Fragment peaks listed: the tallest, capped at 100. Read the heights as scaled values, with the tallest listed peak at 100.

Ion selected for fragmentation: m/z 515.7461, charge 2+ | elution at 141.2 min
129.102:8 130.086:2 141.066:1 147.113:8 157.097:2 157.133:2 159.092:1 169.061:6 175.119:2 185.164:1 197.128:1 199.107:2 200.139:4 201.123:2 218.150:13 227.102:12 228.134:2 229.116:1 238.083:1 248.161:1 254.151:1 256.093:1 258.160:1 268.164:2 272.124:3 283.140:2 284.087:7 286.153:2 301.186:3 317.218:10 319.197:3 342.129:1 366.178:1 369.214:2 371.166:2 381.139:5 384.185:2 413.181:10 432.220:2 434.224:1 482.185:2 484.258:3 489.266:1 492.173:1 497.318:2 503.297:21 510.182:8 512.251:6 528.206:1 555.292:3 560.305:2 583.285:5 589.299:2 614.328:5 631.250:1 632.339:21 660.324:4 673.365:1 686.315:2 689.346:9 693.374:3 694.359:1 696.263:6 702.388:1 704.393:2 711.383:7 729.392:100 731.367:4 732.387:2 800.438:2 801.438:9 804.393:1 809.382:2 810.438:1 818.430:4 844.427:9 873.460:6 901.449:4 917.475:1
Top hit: EGDPEWVAK (confidence 99%)
Mods: none
Calculated mass: 1029.4767 Da
Mass error: +0.9 ppm
Bonds covered: 7 of 8
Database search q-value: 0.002
From protein: Elongation factor Tu (tuf, A0A0V8RY98)
Residues: 181-189
Organism: Schaalia odontolytica
Observed mass: 1029.478 Da
Order taken from the database: G2-D3
Explained peaks: 729.392 = y_6 | 503.297 = y_4 | 632.339 = y_5 | 218.150 = y_2 | 227.102 = int. PE | 413.181 = int. PEW | 317.218 = y_3 | 510.182 = b_5-18 | 147.113 = y_1 | 129.102 = y_1-18 | 284.087 = b_3-18 | 711.383 = y_6-18 | 169.061 = b_2-18 | 696.263 = b_6-18 | 512.251 = int. PEWV | 381.139 = b_4-18 | 614.328 = y_5-18 | 583.285 = int. PEWVA | 901.449 = y_8 | 200.139 = y_2-18 | 130.086 = y_1-17 | 199.107 = int. PE-28 | 201.123 = y_2-17 | 286.153 = int. WV | 342.129 = int. DPE | 528.206 = int. DPEW | 159.092 = Imm-W | 258.160 = int. WV-28

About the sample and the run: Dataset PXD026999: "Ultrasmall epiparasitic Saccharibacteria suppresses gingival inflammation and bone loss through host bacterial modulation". Derived from Schaalia odontolytica. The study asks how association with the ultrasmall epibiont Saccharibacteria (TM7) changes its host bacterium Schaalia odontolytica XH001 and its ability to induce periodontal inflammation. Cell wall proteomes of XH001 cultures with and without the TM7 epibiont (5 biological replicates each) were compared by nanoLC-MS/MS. Conditions of this sample: material: cell wall; medium: brain heart infusion (BHI) broth; time: 24 h growth; extract: mutanolysin-released cell wall proteins. Proteolytic enzyme: trypsin. Acquired on Orbitrap Fusion.